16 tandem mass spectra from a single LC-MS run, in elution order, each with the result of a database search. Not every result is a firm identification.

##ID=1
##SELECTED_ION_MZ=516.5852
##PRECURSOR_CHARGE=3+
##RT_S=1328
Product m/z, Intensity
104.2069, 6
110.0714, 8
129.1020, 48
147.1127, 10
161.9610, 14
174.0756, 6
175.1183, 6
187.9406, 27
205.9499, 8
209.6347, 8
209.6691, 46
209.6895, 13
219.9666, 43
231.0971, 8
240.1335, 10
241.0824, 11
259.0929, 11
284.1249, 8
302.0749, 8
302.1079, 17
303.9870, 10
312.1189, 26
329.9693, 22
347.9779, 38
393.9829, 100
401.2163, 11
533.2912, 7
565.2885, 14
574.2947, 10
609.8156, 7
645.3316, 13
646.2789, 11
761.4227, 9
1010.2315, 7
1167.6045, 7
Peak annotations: {"147.11": "y(1) +K", "533.29": "y(4) +EEK", "574.29": "y(9)^2", "609.82": "y(10)^2 +A", "645.33": "y(11)^2 +A", "259.09": "b(2) +EE", "129.10": "y(1)-18", "565.29": "y(9)-18^2", "241.08": "b(2)-18", "312.12": "b(3)-18", "231.10": "a(2)"}
Peptide call: EEAAEEKVEEEKK
Probability correct: 90%
Modified residues: none | Elemental formula: C64H106N16O28 | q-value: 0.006 | Order not shown by the fragments: E5-E9, E10-K12

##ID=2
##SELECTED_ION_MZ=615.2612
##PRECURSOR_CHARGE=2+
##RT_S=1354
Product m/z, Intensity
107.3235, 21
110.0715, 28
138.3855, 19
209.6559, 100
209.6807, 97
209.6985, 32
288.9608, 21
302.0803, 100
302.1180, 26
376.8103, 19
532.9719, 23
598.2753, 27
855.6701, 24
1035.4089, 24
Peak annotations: {"598.28": "y(4)"}
Peptide call: (pyro)-QYLDEMEYR
Probability correct: 50%

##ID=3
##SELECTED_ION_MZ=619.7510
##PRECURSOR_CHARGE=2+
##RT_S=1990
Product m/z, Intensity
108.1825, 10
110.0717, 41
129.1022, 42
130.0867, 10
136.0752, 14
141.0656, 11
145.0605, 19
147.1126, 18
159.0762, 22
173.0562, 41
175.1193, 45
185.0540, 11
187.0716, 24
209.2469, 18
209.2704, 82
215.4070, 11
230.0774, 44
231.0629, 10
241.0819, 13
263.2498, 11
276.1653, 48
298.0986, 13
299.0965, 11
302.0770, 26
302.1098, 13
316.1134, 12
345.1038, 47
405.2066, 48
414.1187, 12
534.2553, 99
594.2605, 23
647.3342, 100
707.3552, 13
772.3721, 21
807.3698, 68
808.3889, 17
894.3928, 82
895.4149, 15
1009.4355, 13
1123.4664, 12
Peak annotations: none made
Peptide call: unassigned

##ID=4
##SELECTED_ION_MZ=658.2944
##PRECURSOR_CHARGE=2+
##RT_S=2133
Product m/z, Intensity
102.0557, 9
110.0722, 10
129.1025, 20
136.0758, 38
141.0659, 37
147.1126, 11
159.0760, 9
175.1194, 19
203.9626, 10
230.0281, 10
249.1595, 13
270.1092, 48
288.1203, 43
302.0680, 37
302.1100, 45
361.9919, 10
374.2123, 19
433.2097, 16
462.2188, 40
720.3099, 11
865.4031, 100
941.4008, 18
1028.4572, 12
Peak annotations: {"147.11": "y(1) +K", "865.40": "y(8)", "433.21": "y(8)^2", "1028.46": "y(9) +Y", "159.08": "b(2) +GT", "288.12": "b(3) +E", "129.10": "y(1)-18", "141.07": "b(2)-18", "270.11": "b(3)-18", "102.06": "imm(E)", "136.08": "imm(Y)"}
Peptide call: GTEYPGTGEYNK
Probability correct: 85%
Modified residues: none | Elemental formula: C57H82N14O22 | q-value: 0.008 | Order not shown by the fragments: G1-T2, P5-N11

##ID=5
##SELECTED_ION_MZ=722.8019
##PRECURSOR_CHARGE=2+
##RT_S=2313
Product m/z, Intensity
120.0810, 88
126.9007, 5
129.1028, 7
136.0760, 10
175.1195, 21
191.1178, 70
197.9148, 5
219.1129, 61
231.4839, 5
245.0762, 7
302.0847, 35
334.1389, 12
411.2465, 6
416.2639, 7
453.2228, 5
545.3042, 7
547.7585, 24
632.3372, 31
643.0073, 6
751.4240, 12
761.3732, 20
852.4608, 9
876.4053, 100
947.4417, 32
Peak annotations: none made
Peptide call: no peptide assigned

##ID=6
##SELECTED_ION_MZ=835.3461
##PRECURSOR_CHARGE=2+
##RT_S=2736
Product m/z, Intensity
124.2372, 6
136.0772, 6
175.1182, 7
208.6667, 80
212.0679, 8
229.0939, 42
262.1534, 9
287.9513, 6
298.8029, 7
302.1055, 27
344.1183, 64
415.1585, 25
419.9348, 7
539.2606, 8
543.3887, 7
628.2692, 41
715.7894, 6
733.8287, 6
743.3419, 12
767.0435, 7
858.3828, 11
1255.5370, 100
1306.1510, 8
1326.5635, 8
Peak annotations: none made
Peptide call: unknown

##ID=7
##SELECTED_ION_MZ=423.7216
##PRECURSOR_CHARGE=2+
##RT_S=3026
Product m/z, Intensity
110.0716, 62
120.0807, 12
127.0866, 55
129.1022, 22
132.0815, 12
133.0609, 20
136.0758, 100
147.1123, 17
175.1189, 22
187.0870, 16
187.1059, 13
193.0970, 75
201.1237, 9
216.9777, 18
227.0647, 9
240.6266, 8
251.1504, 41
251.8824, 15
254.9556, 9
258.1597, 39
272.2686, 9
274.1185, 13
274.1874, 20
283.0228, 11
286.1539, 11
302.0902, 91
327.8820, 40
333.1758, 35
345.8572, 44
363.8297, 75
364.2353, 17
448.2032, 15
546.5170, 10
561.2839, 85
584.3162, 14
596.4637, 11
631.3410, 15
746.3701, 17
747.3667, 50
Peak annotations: {"147.11": "y(1) +K", "333.18": "y(3) +GE", "448.20": "y(4) +D", "561.28": "y(5) +L", "747.37": "y(6) +W", "286.15": "b(2) +VW", "129.10": "y(1)-18", "258.16": "a(2)"}
Peptide call: VWLDGEK
Probability correct: 90%
Modified residues: none | Elemental formula: C39H59N9O12 | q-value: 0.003 | Order not shown by the fragments: G5-E6

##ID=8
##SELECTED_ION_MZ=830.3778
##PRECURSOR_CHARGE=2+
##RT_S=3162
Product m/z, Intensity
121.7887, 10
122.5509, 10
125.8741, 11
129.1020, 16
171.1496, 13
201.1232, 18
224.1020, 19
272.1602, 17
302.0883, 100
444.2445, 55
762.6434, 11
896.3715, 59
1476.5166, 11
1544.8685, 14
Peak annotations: {"896.37": "y(7)", "201.12": "b(2) +TV", "129.10": "y(1)-18"}
Peptide call: TVYADTIMHC(cam)TGYK
Probability correct: 60%

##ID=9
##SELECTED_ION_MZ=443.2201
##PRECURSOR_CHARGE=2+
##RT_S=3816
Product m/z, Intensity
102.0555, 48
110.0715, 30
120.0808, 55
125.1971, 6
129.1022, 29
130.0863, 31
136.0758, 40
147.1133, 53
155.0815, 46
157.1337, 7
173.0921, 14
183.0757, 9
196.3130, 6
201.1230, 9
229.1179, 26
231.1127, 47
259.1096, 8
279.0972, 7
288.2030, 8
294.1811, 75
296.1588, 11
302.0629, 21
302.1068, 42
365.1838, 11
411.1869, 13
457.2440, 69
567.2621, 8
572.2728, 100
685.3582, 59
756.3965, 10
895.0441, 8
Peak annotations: {"147.11": "y(1) +K", "294.18": "y(2) +F", "457.24": "y(3) +Y", "572.27": "y(4) +D", "685.36": "y(5) +L", "756.40": "y(6) +A", "129.10": "y(1)-18", "130.09": "y(1)-17", "183.08": "b(2)-18", "296.16": "b(3)-18", "411.19": "b(4)-18", "102.06": "a(1)", "173.09": "a(2)", "201.12": "LD-28 internal", "229.12": "LD internal", "279.10": "DY internal", "120.08": "imm(F)", "136.08": "imm(Y)"}
Peptide call: EALDYFK
Probability correct: 99%
Modified residues: none | Elemental formula: C42H60N8O13 | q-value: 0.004 | Order not shown by the fragments: none

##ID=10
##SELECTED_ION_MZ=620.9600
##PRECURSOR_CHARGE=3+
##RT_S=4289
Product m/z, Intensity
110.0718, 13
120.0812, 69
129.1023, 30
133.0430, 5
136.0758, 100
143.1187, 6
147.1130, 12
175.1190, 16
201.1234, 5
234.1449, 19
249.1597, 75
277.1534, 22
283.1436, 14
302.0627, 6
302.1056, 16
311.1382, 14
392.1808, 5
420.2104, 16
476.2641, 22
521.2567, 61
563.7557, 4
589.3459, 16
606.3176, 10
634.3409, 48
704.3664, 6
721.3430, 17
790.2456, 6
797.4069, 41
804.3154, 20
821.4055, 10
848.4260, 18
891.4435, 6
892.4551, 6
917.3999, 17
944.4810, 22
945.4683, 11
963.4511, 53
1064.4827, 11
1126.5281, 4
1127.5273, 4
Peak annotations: {"147.11": "y(1) +K", "420.21": "y(4) +ASD", "277.15": "b(2) +LY", "1126.53": "b(10)", "129.10": "y(1)-18", "249.16": "a(2)", "120.08": "imm(F)", "136.08": "imm(Y)", "1127.53": "b(10) isotope"}
Peptide call: LYFQSSGNQTDSIASDK
Probability correct: 60%

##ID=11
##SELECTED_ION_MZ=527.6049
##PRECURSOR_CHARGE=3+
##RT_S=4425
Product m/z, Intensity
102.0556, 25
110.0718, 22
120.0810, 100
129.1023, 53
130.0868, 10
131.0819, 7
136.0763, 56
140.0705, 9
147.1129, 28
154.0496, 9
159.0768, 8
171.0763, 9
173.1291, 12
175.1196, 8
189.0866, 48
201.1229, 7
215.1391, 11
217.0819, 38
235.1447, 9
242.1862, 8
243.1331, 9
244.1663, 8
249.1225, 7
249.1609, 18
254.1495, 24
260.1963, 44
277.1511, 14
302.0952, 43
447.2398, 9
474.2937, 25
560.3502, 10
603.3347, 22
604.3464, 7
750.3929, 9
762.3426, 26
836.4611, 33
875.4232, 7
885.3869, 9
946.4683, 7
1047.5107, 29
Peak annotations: {"147.11": "y(1) +K", "447.24": "y(3) +HY", "762.34": "y(6) +EDA", "875.42": "y(7) +I", "946.47": "y(8) +A", "1047.51": "y(9) +T", "159.08": "b(2) +AS", "129.10": "y(1)-18", "130.09": "y(1)-17", "254.15": "b(3)-18", "131.08": "a(2)", "244.17": "a(3)", "102.06": "imm(E)", "110.07": "imm(H)", "136.08": "imm(Y)"}
Peptide call: ASLYVTAIEDAHYK
Probability correct: 95%
Modified residues: none | Elemental formula: C72H109N17O23 | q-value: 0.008 | Order not shown by the fragments: A1-S2, L3-V5, E9-A11, H12-Y13

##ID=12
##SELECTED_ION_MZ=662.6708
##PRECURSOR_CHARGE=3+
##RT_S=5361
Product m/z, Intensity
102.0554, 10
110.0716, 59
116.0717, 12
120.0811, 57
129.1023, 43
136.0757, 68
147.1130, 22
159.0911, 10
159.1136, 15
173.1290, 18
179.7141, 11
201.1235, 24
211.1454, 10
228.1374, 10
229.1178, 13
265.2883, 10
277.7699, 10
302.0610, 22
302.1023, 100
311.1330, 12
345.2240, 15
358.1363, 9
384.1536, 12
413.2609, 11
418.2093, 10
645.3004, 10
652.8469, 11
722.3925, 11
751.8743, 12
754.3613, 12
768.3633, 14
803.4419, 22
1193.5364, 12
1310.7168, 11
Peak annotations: none made
Peptide call: no confident match

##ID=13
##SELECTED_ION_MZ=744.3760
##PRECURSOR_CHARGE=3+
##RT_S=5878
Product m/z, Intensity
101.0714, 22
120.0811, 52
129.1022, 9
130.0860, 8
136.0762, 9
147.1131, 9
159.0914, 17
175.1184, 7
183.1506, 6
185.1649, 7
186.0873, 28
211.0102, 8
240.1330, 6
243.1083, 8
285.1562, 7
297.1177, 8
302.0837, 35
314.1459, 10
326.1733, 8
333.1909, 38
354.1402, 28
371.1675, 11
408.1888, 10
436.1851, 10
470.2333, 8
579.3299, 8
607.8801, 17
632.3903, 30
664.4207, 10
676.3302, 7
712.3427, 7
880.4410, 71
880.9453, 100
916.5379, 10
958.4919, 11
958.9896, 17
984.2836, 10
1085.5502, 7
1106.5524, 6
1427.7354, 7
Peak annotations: none made
Peptide call: unassigned

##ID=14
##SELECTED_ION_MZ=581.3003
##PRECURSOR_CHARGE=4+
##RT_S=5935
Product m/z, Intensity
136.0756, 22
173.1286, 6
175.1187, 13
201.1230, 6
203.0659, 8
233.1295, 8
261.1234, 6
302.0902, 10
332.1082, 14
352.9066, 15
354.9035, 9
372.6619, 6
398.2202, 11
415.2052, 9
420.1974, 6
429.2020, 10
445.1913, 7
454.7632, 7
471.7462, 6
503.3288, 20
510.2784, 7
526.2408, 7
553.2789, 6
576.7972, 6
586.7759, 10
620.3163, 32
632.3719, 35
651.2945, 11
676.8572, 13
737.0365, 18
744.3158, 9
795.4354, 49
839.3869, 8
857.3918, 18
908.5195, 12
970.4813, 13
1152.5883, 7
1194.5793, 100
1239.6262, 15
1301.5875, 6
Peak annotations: {"175.12": "y(1) +R", "503.33": "y(4) +SLK", "632.37": "y(5) +E", "795.44": "y(6) +Y", "398.22": "y(6)^2", "908.52": "y(7) +L", "454.76": "y(7)^2", "1152.59": "y(9) +DE", "576.80": "y(9)^2", "1239.63": "y(10) +S", "620.32": "y(10)^2", "676.86": "y(11)^2 +I", "737.04": "y(19)^3", "857.39": "b(8)", "429.20": "b(8)^2", "970.48": "b(9) +L", "510.28": "y(8)-18^2", "839.39": "b(8)-18", "420.20": "b(8)-18^2", "173.13": "SL-28 internal", "201.12": "SL internal", "203.07": "SD internal", "233.13": "PY-28 internal", "261.12": "PY internal", "332.11": "SDE internal", "445.19": "ISDE internal", "526.24": "PYAHG internal", "136.08": "imm(Y)"}
Peptide call: IPYAHGMSLISDELYESLKR
Probability correct: 50%
Alternative assignments: IPFSHGMSLISDELYESLKR - 50%
More than one peptide fits the precursor and some of the fragments.

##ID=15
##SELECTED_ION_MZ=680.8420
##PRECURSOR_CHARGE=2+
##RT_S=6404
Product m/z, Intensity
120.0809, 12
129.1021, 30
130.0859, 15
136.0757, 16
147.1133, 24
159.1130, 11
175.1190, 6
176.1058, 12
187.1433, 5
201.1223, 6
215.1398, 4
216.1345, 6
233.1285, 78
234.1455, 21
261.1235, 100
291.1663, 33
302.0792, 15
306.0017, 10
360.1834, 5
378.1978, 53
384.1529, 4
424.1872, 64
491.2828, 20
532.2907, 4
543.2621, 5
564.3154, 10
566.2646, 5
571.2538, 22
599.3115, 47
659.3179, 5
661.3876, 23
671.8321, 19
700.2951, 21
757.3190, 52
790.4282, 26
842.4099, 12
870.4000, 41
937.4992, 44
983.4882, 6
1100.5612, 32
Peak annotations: {"147.11": "y(1) +K", "870.40": "y(7)", "983.49": "y(8) +I", "215.14": "b(2) +LT", "378.20": "b(3) +Y", "491.28": "b(4) +I", "129.10": "y(1)-18", "130.09": "y(1)-17", "187.14": "a(2)", "671.83": "precursor-18^2", "136.08": "imm(Y)"}
Peptide call: LTYIYGNPEYK
Probability correct: 60%

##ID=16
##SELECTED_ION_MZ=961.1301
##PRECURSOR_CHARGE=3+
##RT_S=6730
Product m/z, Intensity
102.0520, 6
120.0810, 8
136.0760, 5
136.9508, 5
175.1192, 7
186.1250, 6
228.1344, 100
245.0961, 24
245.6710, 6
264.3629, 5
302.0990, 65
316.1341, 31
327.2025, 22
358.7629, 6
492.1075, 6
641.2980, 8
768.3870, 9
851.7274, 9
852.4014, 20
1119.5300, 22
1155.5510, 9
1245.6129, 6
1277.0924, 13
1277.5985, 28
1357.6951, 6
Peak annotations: none made
Peptide call: unassigned

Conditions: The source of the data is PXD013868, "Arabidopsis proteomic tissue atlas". The origin of the sample is Arabidopsis thaliana. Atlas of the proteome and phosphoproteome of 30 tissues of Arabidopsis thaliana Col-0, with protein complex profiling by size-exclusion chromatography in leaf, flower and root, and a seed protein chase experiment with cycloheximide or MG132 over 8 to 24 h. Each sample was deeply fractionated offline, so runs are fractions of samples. Recorded for this sample: strain: Columbia-0; genotype: wild type. Protease for the digest: trypsin. Data were collected with HCD fragmentation on Q Exactive HF.